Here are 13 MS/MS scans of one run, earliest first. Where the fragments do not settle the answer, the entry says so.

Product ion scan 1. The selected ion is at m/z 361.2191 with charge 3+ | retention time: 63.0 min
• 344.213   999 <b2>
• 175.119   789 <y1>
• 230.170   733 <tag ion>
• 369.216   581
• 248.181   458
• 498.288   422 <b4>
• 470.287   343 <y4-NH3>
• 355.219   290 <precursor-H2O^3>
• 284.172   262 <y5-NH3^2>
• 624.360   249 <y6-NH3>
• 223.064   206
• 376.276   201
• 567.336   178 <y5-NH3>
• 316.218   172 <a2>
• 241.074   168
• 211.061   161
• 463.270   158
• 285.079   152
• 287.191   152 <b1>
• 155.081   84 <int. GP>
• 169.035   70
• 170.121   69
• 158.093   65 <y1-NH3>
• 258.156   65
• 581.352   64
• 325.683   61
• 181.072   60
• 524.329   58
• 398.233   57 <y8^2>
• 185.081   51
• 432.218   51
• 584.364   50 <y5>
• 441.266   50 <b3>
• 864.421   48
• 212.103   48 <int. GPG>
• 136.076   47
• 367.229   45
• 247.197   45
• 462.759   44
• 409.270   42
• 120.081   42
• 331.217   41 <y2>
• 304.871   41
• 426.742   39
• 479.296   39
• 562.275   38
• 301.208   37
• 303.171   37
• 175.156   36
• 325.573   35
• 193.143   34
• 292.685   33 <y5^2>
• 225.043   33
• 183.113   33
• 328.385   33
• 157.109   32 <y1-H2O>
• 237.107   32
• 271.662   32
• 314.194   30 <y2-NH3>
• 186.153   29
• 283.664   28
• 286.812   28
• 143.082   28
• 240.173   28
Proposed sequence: [TMT6plex]-GGPGPGVRR
Reliability: 85%
Not ruled out: none of these (confidence 15%)
Formula: C43[13C]4H81N16[15N]O12
Precursor error: -0.0 ppm
Matched intensity: 59%
Species: Homo sapiens
Order taken from the database: P5-V7

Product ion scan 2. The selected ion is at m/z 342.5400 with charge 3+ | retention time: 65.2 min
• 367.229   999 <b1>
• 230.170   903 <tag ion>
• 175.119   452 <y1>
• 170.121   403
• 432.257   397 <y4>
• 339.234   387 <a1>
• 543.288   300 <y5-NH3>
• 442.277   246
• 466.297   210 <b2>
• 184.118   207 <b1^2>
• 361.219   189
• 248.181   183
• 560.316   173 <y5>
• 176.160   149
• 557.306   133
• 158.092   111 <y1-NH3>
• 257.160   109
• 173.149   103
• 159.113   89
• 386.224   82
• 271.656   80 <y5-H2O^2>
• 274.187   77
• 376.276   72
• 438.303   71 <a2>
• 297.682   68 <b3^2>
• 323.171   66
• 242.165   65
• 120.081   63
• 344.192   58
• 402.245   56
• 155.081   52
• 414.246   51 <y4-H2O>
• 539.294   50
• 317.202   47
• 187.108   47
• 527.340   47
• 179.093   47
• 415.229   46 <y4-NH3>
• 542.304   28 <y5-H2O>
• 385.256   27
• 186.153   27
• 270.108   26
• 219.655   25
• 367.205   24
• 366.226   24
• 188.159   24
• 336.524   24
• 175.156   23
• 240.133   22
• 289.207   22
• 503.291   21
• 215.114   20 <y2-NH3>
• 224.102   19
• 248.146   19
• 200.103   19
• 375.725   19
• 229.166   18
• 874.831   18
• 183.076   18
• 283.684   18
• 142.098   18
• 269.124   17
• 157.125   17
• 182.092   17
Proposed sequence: [TMT6plex]-HVQVTGR
Reliability: 35%
Not ruled out: none of these (confidence 65%)

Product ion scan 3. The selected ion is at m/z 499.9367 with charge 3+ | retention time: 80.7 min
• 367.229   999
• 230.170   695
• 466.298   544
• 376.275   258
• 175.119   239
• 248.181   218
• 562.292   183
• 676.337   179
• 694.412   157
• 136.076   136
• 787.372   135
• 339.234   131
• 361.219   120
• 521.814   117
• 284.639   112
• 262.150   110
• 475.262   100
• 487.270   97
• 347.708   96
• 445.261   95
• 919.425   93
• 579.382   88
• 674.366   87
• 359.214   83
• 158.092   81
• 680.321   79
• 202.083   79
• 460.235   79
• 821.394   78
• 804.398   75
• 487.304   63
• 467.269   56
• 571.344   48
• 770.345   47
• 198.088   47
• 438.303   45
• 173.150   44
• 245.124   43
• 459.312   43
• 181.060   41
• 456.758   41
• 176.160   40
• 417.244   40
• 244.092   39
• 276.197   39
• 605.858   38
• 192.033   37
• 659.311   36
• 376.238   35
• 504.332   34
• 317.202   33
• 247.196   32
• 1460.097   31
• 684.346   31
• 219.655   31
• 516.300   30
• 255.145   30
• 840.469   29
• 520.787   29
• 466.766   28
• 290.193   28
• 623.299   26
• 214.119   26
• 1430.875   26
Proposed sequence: no confident match

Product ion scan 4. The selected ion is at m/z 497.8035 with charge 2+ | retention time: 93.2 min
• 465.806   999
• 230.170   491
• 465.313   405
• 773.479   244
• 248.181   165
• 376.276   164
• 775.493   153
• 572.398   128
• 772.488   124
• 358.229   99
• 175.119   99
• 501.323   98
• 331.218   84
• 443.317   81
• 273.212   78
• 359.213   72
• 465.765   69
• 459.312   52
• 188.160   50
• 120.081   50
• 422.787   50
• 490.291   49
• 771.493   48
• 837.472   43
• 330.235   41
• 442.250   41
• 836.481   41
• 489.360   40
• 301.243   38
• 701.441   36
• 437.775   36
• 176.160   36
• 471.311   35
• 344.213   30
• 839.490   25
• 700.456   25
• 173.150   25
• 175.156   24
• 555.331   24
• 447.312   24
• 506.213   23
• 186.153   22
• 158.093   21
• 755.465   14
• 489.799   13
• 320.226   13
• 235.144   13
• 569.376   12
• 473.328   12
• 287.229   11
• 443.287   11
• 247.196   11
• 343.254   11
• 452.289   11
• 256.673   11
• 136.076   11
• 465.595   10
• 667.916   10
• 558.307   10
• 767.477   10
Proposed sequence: unidentified

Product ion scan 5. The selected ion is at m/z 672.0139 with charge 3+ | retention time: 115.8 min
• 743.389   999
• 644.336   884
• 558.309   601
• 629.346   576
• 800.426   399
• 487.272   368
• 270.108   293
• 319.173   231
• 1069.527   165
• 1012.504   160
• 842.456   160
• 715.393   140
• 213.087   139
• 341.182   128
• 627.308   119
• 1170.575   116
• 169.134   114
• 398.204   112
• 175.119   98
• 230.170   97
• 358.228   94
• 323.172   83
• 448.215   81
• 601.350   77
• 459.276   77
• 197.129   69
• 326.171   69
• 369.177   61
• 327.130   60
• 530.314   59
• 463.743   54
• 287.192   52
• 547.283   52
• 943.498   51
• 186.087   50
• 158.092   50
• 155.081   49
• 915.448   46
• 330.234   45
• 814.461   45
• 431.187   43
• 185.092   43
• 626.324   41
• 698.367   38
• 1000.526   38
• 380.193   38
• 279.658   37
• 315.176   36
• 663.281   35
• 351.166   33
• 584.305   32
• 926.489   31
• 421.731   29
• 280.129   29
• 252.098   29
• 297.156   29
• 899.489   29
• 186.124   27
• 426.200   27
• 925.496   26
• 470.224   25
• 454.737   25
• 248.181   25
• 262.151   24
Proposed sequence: no peptide assigned
Some peaks fit a peptide that may have been co-isolated: [TMT6plex]-GAEAANVTGPDGVPVEGSR, 3+, precursor 671.35. Ions: y1 175.119, y2 262.151, y3 319.173, b2 358.228, y4 448.215, b3 487.272, y5 547.283, b4 558.309, b5 629.346, y6 644.336, b6 743.389, y8 800.426, b7 842.456, y9 915.448, b8 943.498, b9 1000.526, y10 1012.504, y11 1069.527, y12 1170.575

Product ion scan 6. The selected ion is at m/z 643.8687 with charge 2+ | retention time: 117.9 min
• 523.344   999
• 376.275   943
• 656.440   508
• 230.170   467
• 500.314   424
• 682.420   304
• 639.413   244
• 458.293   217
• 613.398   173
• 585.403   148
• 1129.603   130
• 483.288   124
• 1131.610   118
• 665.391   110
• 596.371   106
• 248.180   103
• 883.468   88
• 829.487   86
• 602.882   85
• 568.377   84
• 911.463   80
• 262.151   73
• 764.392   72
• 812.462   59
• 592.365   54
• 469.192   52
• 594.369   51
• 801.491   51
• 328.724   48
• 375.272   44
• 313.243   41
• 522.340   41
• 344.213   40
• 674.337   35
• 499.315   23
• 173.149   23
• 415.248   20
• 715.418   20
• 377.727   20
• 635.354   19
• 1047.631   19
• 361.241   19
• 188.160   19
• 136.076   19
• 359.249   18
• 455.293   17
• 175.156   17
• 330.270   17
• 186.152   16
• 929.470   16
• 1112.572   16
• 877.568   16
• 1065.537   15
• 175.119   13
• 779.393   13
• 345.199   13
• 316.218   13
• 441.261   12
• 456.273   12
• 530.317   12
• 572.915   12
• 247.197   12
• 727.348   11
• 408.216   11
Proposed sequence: no peptide assigned

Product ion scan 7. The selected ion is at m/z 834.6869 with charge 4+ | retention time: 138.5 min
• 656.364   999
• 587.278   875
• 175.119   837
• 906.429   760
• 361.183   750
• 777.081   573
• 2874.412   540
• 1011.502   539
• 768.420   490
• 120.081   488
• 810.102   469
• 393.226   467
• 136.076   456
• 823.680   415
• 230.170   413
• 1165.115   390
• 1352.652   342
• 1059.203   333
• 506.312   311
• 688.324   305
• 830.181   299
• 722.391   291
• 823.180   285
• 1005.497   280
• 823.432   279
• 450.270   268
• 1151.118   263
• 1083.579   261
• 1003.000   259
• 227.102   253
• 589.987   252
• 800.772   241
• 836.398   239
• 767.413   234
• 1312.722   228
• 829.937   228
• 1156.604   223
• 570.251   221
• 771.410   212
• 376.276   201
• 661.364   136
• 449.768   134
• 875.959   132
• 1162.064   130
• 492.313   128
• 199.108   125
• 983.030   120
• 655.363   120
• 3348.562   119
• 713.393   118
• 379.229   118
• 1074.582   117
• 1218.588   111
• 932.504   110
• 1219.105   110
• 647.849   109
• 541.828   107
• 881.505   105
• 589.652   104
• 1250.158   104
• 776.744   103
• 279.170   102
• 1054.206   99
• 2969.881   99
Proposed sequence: unassigned

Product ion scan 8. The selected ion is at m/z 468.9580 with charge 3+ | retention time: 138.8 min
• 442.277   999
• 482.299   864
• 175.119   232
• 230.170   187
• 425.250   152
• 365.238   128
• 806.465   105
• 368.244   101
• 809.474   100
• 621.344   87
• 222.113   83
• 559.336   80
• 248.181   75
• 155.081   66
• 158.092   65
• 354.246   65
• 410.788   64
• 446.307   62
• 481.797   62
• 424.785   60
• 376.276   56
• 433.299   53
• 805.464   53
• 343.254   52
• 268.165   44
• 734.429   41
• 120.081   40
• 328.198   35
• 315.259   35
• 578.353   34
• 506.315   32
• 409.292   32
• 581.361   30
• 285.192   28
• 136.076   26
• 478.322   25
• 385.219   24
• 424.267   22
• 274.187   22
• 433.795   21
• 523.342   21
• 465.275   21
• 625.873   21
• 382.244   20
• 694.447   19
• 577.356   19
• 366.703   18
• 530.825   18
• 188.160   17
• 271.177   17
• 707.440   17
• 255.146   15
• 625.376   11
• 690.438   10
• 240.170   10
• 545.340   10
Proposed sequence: unidentified

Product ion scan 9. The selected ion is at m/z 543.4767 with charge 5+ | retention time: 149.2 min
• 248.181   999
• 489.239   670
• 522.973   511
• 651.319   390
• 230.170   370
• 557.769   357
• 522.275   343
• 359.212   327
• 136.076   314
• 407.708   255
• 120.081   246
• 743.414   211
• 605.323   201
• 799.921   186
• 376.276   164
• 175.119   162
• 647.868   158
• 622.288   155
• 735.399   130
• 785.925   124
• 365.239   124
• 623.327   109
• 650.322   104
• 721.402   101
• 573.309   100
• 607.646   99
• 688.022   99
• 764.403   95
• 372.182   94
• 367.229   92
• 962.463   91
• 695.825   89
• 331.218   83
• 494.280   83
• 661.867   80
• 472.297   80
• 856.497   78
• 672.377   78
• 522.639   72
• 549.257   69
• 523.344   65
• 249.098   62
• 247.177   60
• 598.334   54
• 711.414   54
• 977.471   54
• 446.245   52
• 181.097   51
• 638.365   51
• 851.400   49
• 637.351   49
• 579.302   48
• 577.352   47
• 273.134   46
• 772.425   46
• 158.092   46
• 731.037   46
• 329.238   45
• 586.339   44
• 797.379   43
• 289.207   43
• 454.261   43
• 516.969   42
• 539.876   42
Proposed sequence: unidentified

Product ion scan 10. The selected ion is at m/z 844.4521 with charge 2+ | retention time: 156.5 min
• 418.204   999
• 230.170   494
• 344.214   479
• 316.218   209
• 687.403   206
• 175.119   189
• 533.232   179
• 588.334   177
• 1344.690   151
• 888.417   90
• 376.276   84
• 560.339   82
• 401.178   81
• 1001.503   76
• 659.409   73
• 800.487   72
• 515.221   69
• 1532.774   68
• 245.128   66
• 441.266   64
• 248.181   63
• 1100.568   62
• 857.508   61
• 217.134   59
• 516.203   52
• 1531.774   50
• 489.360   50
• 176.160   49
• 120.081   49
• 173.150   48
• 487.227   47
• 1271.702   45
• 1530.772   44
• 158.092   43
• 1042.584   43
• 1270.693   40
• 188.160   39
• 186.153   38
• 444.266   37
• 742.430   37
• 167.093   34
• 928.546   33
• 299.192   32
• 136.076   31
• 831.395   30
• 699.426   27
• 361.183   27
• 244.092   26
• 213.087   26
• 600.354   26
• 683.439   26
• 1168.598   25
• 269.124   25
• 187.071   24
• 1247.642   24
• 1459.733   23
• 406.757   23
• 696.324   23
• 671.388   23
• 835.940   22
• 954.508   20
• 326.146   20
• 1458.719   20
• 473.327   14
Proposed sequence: no confident match

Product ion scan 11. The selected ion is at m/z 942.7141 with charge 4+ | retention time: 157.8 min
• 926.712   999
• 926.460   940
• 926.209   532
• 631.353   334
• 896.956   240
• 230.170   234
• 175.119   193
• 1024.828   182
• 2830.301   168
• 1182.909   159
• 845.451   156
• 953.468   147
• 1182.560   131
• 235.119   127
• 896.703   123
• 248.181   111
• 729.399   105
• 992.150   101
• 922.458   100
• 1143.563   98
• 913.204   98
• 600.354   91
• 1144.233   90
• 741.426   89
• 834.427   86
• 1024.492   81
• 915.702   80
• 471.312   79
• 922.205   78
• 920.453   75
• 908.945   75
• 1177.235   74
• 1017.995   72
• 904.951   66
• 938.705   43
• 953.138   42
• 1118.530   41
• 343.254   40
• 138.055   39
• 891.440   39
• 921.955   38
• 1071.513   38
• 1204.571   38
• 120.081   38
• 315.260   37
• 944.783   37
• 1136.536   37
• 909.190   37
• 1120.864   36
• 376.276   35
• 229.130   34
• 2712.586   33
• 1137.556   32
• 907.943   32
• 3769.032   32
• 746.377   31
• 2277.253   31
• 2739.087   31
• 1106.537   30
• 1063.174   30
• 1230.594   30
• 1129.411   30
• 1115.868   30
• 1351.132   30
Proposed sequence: no peptide assigned

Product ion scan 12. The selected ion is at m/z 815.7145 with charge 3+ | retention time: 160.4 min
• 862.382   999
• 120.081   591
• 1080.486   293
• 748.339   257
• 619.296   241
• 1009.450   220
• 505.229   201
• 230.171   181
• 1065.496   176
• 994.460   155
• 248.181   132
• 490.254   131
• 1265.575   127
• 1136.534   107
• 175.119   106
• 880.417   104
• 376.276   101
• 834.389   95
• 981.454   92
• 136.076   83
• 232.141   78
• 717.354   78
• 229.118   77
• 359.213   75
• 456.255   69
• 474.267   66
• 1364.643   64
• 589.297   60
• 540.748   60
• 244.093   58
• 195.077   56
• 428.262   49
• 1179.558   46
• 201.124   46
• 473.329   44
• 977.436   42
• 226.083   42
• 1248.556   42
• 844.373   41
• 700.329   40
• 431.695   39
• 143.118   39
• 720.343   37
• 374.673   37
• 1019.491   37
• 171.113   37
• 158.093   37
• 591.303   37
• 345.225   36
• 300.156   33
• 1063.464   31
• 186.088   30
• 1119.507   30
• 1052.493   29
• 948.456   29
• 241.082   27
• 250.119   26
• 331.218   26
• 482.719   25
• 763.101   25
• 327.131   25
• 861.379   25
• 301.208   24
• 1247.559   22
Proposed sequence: not identified

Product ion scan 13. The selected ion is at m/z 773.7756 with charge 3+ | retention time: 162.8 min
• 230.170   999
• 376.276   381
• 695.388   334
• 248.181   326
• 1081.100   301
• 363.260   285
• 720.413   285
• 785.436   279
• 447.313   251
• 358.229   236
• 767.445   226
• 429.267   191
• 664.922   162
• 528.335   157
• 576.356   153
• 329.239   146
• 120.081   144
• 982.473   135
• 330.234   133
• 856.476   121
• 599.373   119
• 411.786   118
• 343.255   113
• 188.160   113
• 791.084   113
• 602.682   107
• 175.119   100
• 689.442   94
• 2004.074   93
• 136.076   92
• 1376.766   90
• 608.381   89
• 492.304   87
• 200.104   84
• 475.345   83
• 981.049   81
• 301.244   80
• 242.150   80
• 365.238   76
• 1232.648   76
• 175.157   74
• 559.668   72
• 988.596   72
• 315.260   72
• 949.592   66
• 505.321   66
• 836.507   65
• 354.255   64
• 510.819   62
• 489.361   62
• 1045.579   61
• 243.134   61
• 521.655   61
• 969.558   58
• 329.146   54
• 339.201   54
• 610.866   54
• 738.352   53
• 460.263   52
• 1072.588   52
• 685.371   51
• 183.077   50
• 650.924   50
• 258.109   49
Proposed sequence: no reliable match

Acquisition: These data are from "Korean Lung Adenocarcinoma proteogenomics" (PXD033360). Taxonomy: Homo sapiens. Sample conditions: material: lung tissue; clinical group: never-smoker lung adenocarcinoma without EGFR or ALK alteration; extract: tryptic peptides, high-pH reversed-phase fraction, global proteome; fraction: 9. Proteins were digested with trypsin. Fragment spectra were generated by HCD and measured on Q Exactive.